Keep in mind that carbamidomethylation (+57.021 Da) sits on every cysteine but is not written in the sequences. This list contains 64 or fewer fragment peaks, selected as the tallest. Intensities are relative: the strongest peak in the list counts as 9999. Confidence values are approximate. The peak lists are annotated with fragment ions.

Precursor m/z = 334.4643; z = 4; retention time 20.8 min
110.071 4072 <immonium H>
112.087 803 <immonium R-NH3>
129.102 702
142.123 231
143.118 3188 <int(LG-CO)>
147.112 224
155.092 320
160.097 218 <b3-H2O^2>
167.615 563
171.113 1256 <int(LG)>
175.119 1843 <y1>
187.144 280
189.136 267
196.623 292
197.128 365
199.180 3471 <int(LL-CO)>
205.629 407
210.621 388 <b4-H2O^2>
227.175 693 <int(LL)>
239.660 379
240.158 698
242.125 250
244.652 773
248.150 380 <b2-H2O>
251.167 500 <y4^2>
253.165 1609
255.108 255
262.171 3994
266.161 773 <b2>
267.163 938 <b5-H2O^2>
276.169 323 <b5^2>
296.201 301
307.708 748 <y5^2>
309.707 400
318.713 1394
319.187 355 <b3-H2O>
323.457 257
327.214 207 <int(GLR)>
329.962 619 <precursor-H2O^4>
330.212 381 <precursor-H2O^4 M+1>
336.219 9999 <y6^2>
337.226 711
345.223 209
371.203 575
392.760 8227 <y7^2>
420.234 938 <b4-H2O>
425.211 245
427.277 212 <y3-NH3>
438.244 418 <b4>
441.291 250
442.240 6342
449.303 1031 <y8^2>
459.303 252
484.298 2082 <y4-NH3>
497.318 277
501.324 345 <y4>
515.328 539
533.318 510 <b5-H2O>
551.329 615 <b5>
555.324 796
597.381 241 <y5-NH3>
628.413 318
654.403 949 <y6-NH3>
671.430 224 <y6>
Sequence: HKATLLGLGLRR (very strong, 99%)
Modifications: none
Molecular formula: C59H107N21O14
Theoretical neutral mass: 1333.8306 Da
Cleavages seen: 7 of 11
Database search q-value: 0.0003
Measured neutral mass: 1333.828 Da
Residues the ladder does not order: H1-K2, A3-T4, G9-R11

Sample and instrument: Recorded for this sample: method: data-dependent acquisition. The proteins underwent trypsin digestion. Fragmentation by HCD.